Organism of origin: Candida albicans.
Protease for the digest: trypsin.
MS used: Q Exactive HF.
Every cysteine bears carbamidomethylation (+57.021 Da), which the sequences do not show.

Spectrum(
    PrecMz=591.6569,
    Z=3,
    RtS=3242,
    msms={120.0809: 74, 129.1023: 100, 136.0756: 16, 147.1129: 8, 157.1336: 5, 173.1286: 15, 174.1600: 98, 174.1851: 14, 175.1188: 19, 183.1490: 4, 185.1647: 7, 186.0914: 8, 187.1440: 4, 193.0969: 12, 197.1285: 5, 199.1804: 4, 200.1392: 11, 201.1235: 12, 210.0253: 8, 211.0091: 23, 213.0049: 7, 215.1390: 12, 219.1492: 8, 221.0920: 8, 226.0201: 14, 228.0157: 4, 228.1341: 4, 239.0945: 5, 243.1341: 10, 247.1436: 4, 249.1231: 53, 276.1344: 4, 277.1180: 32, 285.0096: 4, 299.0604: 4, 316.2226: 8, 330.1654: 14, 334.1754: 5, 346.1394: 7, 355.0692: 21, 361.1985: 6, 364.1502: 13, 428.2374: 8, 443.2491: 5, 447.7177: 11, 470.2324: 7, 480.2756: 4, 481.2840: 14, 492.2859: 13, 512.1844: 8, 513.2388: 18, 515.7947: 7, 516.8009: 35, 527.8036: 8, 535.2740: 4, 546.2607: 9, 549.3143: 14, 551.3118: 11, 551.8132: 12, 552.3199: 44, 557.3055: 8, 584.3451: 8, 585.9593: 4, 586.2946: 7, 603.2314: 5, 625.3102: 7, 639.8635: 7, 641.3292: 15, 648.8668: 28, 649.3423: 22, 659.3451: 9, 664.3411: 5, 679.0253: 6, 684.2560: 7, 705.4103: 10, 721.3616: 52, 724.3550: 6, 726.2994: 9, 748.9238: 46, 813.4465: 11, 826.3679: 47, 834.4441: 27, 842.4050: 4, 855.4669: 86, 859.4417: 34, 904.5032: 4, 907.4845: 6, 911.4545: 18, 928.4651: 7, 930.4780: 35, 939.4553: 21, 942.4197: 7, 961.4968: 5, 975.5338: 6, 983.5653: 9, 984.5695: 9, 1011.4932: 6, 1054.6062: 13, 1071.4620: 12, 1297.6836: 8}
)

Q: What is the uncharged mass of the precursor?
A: The m/z less the proton mass (1.00728), all multiplied by 3, is 1771.949 Da.

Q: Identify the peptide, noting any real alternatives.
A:
#1 FESIELAKPVLQQDR - 0.99

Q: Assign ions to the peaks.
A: 175.1188 [y1], 546.2607 [y4], 659.3451 [y5], 855.4669 [y7], 428.2374 [y7^2], 983.5653 [y8], 492.2859 [y8^2], 1054.6062 [y9], 527.8036 [y9^2], 584.3451 [y10^2], 648.8668 [y11^2], 705.4103 [y12^2], 748.9238 [y13^2], 813.4465 [y14^2], 277.1180 [b2], 364.1502 [b3], 639.8635 [y11-H2O^2], 346.1394 [b3-H2O], 249.1231 [a2], 330.1654 [ESI internal], 443.2491 [SIEL internal], 120.0809 [imm F], 984.5695 [y8 iso1]